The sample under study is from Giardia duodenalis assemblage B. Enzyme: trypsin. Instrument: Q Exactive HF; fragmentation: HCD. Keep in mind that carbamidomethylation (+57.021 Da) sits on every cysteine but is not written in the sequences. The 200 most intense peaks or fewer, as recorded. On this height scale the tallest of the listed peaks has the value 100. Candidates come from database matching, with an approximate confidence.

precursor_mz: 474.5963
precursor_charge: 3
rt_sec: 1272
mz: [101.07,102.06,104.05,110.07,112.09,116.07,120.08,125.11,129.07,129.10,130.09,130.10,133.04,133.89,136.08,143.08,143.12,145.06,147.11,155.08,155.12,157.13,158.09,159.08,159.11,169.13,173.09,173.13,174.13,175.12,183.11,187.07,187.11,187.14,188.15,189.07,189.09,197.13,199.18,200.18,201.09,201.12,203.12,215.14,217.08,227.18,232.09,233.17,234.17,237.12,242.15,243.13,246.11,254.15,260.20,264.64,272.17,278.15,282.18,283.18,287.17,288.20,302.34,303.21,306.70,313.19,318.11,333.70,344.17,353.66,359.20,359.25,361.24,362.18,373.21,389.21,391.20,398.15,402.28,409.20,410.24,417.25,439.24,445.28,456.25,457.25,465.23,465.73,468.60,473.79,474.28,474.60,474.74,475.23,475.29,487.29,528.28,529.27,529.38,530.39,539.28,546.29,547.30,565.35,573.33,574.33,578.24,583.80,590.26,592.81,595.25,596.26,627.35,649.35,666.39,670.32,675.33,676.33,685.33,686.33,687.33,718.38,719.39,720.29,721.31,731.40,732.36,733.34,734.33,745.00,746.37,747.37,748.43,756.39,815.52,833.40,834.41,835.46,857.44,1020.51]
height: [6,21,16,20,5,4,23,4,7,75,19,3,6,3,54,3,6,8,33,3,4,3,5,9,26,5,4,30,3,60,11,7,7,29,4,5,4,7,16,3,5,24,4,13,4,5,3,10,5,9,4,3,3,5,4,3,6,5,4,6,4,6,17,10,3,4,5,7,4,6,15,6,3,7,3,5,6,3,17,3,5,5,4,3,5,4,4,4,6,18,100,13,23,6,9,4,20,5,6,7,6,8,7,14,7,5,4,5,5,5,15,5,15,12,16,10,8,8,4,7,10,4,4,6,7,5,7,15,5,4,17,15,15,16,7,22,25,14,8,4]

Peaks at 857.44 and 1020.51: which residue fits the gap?
With a residue mass of 163.06, tyrosine (Y) matches the gap of 163.07.

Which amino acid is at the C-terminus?
R = arginine.

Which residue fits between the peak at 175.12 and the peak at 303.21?
The residue matching the gap of 128.09 is lysine (K), residue mass 128.09.

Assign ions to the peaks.
y1 (175.12) | immonium Y (136.08) | immonium E (102.06) | b4 (528.28) | y3 (402.28) | b6 (756.39) | y5 (666.39) | b5 (627.35) | y4 (565.35) | parent³⁺ (474.60) | y2 (303.21) | b7 (857.44) | y5²⁺ (333.70) | parent-H2O³⁺ (468.60) | y4²⁺ (283.18) | y6-H2O²⁺ (389.21) | y1-NH3 (158.09) | immonium R-NH3 (112.09) | y7-NH3²⁺ (439.24) | b8 (1020.51) | b4²⁺ (264.64)

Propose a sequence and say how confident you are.
#1 LREEVETYVKR, 0.99
Likely interfering peptide: LSAEEIER (2+, m/z 473.75): b2 (201.12) | y3 (417.25) | y4 (546.29) | y5 (675.33) | y6 (746.37) | y7 (833.40)